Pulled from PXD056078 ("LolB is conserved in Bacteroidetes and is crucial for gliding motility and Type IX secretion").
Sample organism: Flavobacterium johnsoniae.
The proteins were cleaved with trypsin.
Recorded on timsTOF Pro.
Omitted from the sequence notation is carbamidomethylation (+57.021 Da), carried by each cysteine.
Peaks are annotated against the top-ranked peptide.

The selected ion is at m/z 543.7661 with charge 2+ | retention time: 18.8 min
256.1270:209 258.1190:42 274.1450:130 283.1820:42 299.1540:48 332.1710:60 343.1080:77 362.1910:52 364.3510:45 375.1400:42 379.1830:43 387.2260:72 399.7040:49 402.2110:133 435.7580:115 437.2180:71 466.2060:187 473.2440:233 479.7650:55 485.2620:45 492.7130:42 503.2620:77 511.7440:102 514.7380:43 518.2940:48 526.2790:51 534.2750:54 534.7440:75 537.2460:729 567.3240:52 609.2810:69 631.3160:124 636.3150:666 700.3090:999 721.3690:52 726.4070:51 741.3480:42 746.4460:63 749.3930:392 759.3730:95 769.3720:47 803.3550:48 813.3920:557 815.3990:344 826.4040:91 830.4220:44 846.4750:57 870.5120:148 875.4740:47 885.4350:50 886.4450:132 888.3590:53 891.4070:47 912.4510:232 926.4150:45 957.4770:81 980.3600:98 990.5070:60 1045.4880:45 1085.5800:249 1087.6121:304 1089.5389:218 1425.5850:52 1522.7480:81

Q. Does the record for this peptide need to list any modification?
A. Yes. Modification(s): oxidation on M8.

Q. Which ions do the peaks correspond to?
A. y3 379.1830 | y4 466.2060 | y5 537.2460 | y6 700.3090 | y7 813.3920 | y8 912.4510 | b3 274.1450 | b4 387.2260 | y4-64 402.2110 | y5-64 473.2440 | y6-64 636.3150 | y7-64 749.3930 | b3-18 256.1270

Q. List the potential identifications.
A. SSVLYASM(ox)GR, firm, 99%